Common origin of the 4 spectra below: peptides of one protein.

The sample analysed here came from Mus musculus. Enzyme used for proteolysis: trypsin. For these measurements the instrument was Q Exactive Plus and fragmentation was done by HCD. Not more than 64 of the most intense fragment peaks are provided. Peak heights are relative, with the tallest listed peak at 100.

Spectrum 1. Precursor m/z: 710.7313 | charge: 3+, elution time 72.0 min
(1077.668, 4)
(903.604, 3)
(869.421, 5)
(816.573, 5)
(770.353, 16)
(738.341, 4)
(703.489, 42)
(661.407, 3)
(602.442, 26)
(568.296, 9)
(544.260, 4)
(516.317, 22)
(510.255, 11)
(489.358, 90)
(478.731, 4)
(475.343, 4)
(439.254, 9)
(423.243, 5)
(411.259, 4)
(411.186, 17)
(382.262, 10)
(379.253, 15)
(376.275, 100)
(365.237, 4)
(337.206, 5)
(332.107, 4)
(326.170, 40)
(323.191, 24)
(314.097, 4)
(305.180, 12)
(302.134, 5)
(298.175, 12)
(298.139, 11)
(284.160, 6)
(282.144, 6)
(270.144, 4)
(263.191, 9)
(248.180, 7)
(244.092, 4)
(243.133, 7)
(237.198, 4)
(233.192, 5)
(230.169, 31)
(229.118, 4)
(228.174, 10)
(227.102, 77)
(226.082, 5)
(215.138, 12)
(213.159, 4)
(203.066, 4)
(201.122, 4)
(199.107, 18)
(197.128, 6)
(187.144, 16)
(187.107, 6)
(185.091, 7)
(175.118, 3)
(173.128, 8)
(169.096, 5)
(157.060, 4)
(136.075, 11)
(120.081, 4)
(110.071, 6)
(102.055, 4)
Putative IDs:
1. [+42.0106]-AAPEVLESDVSSSITLLK[+229.1629] | 90%
Annotation: y(1)+ = 376.275 | y(2)+ = 489.358 | y(4)+ = 703.489 | internal PEV = 326.170 | cleaved tag = 230.169 | y(3)+ = 602.442 | b(4)+ = 411.186 | b(5)+ = 510.255 | internal APE = 298.139 | internal PEVL = 439.254 | internal PEVLE = 568.296 | b(2)+ = 185.091 | b(3)+ = 282.144 | internal SDV = 302.134 | y(5)+ = 816.573 | y(8)+ = 1077.668 | internal ESD-H2O = 314.097 | internal ESD = 332.107 | Imm-E = 102.055 | y(6)+ = 903.604

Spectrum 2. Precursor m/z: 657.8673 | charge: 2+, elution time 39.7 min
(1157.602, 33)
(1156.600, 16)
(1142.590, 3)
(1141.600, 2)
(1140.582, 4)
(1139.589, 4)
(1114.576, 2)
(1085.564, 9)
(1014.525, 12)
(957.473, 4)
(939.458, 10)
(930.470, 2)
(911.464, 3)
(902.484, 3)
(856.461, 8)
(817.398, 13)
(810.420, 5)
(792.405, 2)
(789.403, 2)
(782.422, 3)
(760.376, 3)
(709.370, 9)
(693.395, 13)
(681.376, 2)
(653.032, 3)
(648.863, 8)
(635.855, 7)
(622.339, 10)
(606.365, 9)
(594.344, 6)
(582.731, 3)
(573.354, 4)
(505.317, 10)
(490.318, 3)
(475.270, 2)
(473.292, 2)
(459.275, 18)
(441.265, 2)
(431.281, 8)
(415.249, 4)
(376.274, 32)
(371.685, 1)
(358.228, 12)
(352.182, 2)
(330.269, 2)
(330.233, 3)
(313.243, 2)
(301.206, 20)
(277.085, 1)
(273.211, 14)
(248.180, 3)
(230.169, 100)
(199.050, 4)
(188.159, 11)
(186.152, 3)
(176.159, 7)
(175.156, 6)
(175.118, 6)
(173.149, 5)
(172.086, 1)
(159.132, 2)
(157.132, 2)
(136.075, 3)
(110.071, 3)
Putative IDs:
1. [+229.1629]-AGTYSTEK[+229.1629] | 99%
Annotation: cleaved tag = 230.169 | y(1)+ = 376.274 | b(1)+ = 301.206 | b(3)+ = 459.275 | a(1)+ = 273.211 | y(4)+ = 693.395 | y(7)+ = 1014.525 | b(2)+ = 358.228 | b(4)+ = 622.339 | b(7)+ = 939.458 | y(2)+ = 505.317 | b(5)+ = 709.370 | y(3)+ = 606.365 | prec-H2O++ = 648.863 | y(5)+ = 856.461 | a(3)+ = 431.281 | a(4)+ = 594.344 | b(6)+ = 810.420 | Imm-Y = 136.075 | a(7)+ = 911.464 | a(2)+ = 330.233 | a(6)+ = 782.422 | a(5)+ = 681.376 | b(6)-H2O+ = 792.405 | b(3)-H2O+ = 441.265

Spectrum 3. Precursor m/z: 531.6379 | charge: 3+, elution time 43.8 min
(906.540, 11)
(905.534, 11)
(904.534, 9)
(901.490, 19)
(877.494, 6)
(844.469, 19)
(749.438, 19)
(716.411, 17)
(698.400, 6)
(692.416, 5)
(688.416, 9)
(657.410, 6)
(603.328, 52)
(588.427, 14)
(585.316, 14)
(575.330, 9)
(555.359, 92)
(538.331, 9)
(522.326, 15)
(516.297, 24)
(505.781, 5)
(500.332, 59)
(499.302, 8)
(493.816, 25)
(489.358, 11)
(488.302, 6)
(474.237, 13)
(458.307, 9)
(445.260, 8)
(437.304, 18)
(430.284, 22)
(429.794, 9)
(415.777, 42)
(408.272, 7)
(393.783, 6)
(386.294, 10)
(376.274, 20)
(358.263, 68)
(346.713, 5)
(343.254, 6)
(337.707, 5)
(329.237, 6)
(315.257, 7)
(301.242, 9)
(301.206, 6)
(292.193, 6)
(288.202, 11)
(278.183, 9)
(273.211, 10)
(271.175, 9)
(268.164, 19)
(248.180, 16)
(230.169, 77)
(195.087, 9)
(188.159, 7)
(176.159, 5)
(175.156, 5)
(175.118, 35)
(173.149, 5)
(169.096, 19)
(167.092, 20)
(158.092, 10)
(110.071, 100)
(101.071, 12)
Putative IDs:
1. [+229.1629]-ASGASLQGHPAVLR | 99%
Annotation: Imm-H = 110.071 | y(5)+ = 555.359 | cleaved tag = 230.169 | b(5)+ = 603.328 | y(1)+ = 175.118 | b(4)+ = 516.297 | internal GH-CO = 167.092 | b(7)+ = 844.469 | y(7)+ = 749.438 | b(8)+ = 901.490 | internal PA = 169.096 | internal PAV = 268.164 | b(6)+ = 716.411 | b(5)-H2O+ = 585.316 | Imm-Q = 101.071 | y(2)+ = 288.202 | y(1)-NH3+ = 158.092 | a(1)+ = 273.211 | a(5)+ = 575.330 | y(4)+ = 458.307 | y(2)-NH3+ = 271.175 | a(6)+ = 688.416 | internal GH = 195.087 | y(5)-NH3+ = 538.331 | y(5)++ = 278.183 | b(3)+ = 445.260 | a(4)+ = 488.302 | b(1)+ = 301.206 | b(6)-H2O+ = 698.400 | y(8)+ = 877.494 | y(6)+ = 692.416 | y(6)++ = 346.713

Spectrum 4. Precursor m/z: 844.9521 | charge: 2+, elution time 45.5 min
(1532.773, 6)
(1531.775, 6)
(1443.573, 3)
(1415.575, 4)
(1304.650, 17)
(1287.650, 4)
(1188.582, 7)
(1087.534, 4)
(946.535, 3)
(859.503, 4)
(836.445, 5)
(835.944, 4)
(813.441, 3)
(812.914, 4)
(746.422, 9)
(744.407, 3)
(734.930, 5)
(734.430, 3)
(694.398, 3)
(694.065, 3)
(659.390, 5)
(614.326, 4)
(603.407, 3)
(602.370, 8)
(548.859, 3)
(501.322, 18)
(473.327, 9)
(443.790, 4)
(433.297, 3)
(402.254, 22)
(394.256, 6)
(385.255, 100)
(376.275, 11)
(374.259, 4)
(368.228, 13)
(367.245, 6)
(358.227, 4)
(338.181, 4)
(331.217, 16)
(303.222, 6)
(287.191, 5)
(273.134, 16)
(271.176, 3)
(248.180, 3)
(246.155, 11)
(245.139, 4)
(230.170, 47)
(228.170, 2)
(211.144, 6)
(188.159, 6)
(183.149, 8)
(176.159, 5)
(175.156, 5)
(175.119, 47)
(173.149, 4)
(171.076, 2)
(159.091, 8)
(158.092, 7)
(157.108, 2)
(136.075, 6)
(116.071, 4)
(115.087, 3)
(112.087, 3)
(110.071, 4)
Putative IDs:
1. [+229.1629]-TAVTGSLSENDPLR | 99%
Annotation: y(3)+ = 385.255 | cleaved tag = 230.170 | y(1)+ = 175.119 | b(2)+ = 402.254 | b(3)+ = 501.322 | b(11)+ = 1304.650 | b(1)+ = 331.217 | y(3)-NH3+ = 368.228 | b(6)+ = 746.422 | a(3)+ = 473.327 | internal PL-CO = 183.149 | b(4)+ = 602.370 | y(11)+ = 1188.582 | y(1)-NH3+ = 158.092 | y(3)-H2O+ = 367.245 | a(1)+ = 303.222 | internal PL = 211.144 | prec-NH3++ = 836.445 | b(5)+ = 659.390 | y(5)+ = 614.326 | b(7)+ = 859.503 | y(12)+ = 1287.650 | a(2)+ = 374.259 | prec-H2O++ = 835.944 | y(10)+ = 1087.534 | y(2)-NH3+ = 271.176 | Imm-R-NH3 = 112.087 | b(8)+ = 946.535 | y(1)-H2O+ = 157.108

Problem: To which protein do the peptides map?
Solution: Neuroguidin (Ngdn, Q9DB96).

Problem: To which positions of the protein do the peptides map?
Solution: AAPEVLESDVSSSITLLK (2-19), AGTYSTEK (41-48), ASGASLQGHPAVLR (75-88), TAVTGSLSENDPLR (116-129).

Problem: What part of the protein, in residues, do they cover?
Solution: Covered residues: 54/315 (17%).